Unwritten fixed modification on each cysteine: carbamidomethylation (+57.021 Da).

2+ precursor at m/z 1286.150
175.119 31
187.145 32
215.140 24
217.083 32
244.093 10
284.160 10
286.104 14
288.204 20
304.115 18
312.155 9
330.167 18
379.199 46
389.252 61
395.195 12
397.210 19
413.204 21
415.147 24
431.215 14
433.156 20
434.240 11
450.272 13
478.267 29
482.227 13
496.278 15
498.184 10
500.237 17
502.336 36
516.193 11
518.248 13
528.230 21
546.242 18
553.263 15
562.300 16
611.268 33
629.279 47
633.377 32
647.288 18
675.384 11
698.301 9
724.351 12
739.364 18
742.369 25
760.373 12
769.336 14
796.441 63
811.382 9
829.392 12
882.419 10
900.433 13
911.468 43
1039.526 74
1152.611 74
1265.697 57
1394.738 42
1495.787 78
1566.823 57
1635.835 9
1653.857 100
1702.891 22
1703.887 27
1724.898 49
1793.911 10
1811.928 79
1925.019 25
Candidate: TISESELSASATELLQDYMLTLR
Probability correct: 0.99
Modifications: none
Theoretical neutral mass: 2570.2785 Da
Bonds covered: 20 of 22
Protein: Cerebral cavernous malformations 2 protein (CCM2, Q9BSQ5)
Protein's organism: Homo sapiens
Precursor neutral mass: 2570.285 Da
Residues whose order the peaks leave open: T1-I2, S3-E4
Explained peaks:
y14: 1653.857
y16: 1811.928
y12: 1495.787
y8: 1039.526
y9: 1152.611
y6: 796.441
y3: 389.252
y13: 1566.823
y10: 1265.697
y15: 1724.898
b6-H2O: 629.279
y7: 911.468
y11: 1394.738
y4: 502.336
a2: 187.145
y5: 633.377
SE internal: 217.083
y1: 175.119
y17: 1925.019
b7-H2O: 742.369
b2: 215.140
b4-H2O: 413.204
SESE internal: 433.156
y2: 288.204
b6: 647.288
ISE internal: 330.167
SES internal: 304.115
b5-H2O: 500.237
SES-H2O internal: 286.104
b4: 431.215
b5: 518.248
b9-H2O: 900.433
b7: 760.373
b8-H2O: 829.392
b3-H2O: 284.160
QD internal: 244.093
y16-H2O: 1793.911
ISE-H2O internal: 312.155
y14-H2O: 1635.835

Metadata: In terms of species, the sample is from Homo sapiens. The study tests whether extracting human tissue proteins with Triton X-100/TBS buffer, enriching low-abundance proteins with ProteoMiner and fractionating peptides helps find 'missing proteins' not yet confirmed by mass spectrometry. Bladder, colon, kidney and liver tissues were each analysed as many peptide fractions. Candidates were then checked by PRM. Experimental condition: material: kidney tissue; method: LC-MS/MS, Q Exactive HF. The enzyme used for digestion was trypsin. Dissociation method: HCD.